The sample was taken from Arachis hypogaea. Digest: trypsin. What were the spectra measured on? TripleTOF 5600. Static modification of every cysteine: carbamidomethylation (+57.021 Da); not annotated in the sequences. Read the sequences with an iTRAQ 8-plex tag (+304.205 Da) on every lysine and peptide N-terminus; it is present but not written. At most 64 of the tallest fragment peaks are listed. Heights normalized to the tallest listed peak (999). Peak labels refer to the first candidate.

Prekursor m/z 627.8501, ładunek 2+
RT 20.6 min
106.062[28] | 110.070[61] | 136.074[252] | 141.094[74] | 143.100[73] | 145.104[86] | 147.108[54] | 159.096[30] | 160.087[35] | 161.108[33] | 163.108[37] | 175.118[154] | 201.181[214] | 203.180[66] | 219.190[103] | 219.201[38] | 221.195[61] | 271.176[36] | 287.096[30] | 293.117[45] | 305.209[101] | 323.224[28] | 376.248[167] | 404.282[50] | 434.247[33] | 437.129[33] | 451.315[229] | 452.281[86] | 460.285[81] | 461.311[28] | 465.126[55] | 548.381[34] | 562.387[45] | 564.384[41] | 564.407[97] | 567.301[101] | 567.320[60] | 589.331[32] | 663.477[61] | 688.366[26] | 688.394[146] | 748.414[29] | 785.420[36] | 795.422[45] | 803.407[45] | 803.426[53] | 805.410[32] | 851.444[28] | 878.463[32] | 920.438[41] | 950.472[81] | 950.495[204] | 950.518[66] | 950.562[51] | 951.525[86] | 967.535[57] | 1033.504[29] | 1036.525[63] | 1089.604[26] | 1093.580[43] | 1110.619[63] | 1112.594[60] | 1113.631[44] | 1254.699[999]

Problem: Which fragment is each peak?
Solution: y1 = 175.118; y4 = 460.285; y5 = 589.331; y6 = 688.394; y7 = 803.426; b1 = 452.281; b2 = 567.301; b4 = 795.422; y2-NH3 = 271.176; y7-H2O = 785.420; b5-H2O = 878.463; p = 1254.699

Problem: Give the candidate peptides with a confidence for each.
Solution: FDVETAIR (prob. 0.99)

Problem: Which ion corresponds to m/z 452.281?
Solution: The annotation at m/z 452.281 is b1, which stands for the first residue (F), charge 1+.

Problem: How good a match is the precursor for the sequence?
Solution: With a calculated m/z of 627.8534, the error comes to -5.3 ppm.

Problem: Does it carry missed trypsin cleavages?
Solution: It has none.

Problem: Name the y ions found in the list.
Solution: y1, y4, y5, y6 and y7.